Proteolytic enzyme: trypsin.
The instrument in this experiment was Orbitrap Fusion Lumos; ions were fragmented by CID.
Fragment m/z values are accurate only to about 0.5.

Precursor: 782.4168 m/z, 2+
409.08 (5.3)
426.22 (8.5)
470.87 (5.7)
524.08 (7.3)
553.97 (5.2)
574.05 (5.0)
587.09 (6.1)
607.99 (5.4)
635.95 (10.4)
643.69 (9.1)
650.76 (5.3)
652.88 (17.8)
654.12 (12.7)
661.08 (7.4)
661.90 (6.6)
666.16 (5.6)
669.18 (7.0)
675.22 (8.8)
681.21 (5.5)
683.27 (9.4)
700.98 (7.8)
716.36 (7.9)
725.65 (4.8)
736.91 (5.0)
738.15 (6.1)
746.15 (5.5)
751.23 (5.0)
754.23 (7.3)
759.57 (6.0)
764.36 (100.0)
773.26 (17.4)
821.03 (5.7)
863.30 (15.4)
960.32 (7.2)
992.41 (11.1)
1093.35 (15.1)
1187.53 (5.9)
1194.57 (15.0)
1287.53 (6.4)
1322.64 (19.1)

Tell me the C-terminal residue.
Lysine, written K.

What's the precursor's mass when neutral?
1562.819 Da, obtained as 2 × (m/z − 1.00728).

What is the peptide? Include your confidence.
LQQTTEFEDIVIK (0.99)

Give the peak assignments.
b5-H2O 553.97; y5 587.09; y11-H2O++ 652.88; b6-H2O 683.27; y6 716.36; y12++ 725.65; prec-H2O++ 773.26; y7 863.30; b8-NH3 960.32; y8 992.41; y9 1093.35; b10-H2O 1187.53; y10 1194.57; b11-NH3 1287.53; y11 1322.64